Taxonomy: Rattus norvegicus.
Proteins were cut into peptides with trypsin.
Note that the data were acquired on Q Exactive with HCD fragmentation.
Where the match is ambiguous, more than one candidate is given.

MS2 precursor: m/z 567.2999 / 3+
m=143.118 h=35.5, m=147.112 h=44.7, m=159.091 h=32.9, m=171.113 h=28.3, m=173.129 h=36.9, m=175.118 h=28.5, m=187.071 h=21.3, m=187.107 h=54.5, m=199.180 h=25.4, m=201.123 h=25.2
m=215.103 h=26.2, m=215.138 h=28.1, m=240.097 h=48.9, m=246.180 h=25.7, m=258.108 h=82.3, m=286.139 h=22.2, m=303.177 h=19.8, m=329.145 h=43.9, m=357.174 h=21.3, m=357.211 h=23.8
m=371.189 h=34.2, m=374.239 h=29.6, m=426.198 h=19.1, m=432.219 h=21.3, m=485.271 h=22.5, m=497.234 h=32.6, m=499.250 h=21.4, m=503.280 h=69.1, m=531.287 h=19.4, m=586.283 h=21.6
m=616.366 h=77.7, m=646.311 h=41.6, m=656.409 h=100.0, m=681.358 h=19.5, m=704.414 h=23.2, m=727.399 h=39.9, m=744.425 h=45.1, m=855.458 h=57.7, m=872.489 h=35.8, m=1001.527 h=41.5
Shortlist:
1) VADAAASLEQQLEQVK - 99%
Modifications: none
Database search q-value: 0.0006
From protein: Golgin A3 (Golga3, D3ZLD5)
Position in protein: 683-698
Measured neutral mass: 1698.878 Da
Order not shown by the fragments: V1-A2
Fragment matches: 143.118 = a2 | 147.112 = y1 | 171.113 = b2 | 173.129 = SL-CO internal | 187.071 = AD internal | 201.123 = SL internal | 240.097 = EQ-H2O internal | 246.180 = y2 | 258.108 = EQ internal | 286.139 = b3 | 329.145 = ADAA internal | 357.174 = b4 | 357.211 = y3-NH3 | 371.189 = LEQ internal | 374.239 = y3 | 485.271 = y4-H2O | 499.250 = b6 | 503.280 = y4 | 586.283 = b7 | 616.366 = y5 | 681.358 = b8-H2O | 727.399 = y6-NH3 | 744.425 = y6 | 855.458 = y7-NH3 | 872.489 = y7 | 1001.527 = y8